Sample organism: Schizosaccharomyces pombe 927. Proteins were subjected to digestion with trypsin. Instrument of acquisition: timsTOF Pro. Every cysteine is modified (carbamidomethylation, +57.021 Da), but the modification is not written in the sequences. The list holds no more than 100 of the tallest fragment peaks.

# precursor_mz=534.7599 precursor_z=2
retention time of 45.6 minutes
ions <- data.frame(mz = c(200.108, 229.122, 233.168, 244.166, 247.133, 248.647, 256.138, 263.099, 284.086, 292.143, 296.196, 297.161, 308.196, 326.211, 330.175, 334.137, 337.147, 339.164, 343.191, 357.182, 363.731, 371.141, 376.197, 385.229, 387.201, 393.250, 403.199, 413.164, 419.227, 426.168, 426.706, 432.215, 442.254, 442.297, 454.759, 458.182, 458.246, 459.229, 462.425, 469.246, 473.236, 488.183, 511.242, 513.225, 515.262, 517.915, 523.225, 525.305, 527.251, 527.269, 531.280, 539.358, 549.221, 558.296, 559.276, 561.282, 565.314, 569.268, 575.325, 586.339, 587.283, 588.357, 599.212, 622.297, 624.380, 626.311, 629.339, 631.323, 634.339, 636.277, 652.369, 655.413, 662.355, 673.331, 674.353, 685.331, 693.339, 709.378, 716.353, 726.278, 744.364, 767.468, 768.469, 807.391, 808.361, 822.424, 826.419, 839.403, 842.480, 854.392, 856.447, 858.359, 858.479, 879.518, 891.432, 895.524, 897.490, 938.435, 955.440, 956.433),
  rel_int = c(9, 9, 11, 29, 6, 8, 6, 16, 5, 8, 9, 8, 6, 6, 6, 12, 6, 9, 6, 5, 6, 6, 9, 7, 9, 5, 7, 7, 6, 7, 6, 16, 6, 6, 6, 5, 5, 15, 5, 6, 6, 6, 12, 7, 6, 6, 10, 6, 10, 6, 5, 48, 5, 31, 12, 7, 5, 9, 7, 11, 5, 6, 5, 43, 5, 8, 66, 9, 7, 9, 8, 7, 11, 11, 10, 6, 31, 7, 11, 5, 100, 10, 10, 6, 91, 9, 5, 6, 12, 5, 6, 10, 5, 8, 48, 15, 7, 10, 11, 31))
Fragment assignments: [(376.197, "y3"), (523.225, "y4"), (622.297, "y5"), (808.361, "y7"), (955.440, "y8"), (693.339, "b6"), (629.339, "y6-CH4SO"), (744.364, "y7-CH4SO"), (891.432, "y8-CH4SO"), (233.168, "a2")]
Potential peptides:
* IFDAVM(ox)NSR (very strong)
Modifications: oxidation on M6 | Calculated mass: 1067.5070 Da | Precursor mass error: -1.6 ppm | Backbone bonds with an ion: 5 of 8 | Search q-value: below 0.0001 | Protein match: Elongation factor 2 (eft201, O14460) | Location: 284-292 | Species: Schizosaccharomyces pombe